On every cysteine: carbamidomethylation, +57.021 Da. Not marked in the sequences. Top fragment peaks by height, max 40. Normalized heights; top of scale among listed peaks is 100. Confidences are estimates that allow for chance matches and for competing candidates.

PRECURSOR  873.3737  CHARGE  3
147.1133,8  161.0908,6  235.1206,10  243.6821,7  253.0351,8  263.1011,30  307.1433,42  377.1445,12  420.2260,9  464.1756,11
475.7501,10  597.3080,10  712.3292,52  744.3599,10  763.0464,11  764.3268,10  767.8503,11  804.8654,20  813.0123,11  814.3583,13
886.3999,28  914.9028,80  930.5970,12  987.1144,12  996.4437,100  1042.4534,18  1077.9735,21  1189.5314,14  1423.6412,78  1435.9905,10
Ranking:
1) FDNSYYGYGQPHFLDSCFLCK [near certain, 99%]
PTMs: only the fixed ones
Formula: C120H160N28O35S2
Share of listed intensity explained: 83%
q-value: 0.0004
Residues the ladder does not order: F1-D2, G9-Q10, P11-H12, L14-D15, S16-F18
Annotated peaks:
147.1133  y1
307.1433  y2
420.2260  y3
814.3583  y6
1042.4534  y8
1189.5314  y9
1423.6412  y11
712.3292  y11²⁺
804.8654  y13²⁺
886.3999  y14²⁺
914.9028  y15²⁺
996.4437  y16²⁺
1077.9735  y17²⁺
263.1011  b2
377.1445  b3
464.1756  b4
767.8503  y12-NH3²⁺
235.1206  internal PH

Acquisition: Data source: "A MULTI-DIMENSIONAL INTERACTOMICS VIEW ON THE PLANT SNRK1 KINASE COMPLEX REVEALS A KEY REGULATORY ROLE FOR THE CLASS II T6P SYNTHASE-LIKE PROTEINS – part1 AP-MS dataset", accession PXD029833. This one is from Arabidopsis thaliana. Proteolytic enzyme: trypsin.